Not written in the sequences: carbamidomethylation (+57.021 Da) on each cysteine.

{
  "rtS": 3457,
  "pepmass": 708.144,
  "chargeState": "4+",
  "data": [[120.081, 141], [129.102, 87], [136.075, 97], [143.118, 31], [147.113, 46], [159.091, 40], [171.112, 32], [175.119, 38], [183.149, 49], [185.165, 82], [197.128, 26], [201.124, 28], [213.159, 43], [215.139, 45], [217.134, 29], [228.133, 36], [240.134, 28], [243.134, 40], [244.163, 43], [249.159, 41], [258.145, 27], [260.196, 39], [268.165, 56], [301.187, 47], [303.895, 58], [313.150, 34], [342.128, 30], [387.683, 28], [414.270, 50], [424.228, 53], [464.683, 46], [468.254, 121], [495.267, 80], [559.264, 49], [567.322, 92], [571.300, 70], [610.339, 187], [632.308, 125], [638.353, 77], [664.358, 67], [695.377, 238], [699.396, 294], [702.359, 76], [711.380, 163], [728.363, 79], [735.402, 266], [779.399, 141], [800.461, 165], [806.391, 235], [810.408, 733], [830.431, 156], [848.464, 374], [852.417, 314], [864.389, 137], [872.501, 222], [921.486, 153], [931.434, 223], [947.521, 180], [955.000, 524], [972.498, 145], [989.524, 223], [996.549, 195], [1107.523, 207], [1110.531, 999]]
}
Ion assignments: y1 = 147.113; y2 = 244.163; y4 = 468.254; y5 = 567.322; y6 = 638.353; y7 = 695.377; y8 = 810.408; y12 3+ = 424.228; b8 = 800.461; b9 = 947.521; b16 2+ = 872.501; y1-H2O = 129.102; a2 = 249.159; internal VAG = 228.133; internal AVS-H2O = 240.134; internal AVS = 258.145; internal PAV = 268.165; F immonium = 120.081; Y immonium = 136.075
Call: YLKPAVAGFLLEKELAYLDGAVSHPK
ID confidence: highly likely
PTMs: none
Elemental formula: C134H209N31O36
Bonds covered: 11 of 25
Observed mass: 2828.547 Da
Order not shown by the fragments: Y1-G8, L10-E14, L15-A16, Y17-L18, S23-H24

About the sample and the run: Sample organism: Polytomella sp. SAG 198.80. Proteolysis was carried out with trypsin. Data were collected on Q Exactive HF.